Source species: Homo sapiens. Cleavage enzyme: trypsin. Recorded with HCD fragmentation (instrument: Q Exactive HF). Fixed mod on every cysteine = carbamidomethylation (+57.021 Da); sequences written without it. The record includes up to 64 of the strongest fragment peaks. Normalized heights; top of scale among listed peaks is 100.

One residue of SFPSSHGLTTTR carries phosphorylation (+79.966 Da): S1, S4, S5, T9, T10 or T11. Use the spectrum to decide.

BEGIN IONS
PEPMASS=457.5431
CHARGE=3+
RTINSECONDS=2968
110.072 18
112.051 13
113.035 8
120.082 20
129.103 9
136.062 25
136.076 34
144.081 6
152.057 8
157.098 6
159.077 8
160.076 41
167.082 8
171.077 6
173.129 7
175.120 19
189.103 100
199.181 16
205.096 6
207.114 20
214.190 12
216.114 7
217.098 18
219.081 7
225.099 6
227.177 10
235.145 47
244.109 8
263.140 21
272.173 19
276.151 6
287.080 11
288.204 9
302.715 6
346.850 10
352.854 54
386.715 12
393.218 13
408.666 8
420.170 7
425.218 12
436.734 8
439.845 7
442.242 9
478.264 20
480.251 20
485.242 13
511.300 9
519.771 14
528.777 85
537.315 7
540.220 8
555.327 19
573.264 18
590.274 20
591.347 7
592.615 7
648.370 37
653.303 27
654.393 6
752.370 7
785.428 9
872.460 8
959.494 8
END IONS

site: S1 | peptide: S[+79.9663]FPSSHGLTTTR. On the basis of y9^2+ at 480.251, y10^2+ at 528.777 and y9 at 959.494, the site that fits is S1, not S4. Localization to S1 is in line with y8^2+ at 436.734, y9^2+ at 480.251 and y10^2+ at 528.777; localization to S5 is not. It is S1, and not T9, that fits y9^2+ at 480.251, y10^2+ at 528.777 and y6 at 648.370.

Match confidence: secure
Peak labels: immonium H 110.072 | immonium F 120.082 | y1 175.120 | b2-98 217.098 | a2 287.080 | y10^3+ 352.854 | y7^2+ 393.218 | y8^2+ 436.734 | y4 478.264 | y9^2+ 480.251 | y10-18^2+ 519.771 | y10^2+ 528.777 | y5 591.347 | y6 648.370 | y7 785.428 | y8 872.460 | y9 959.494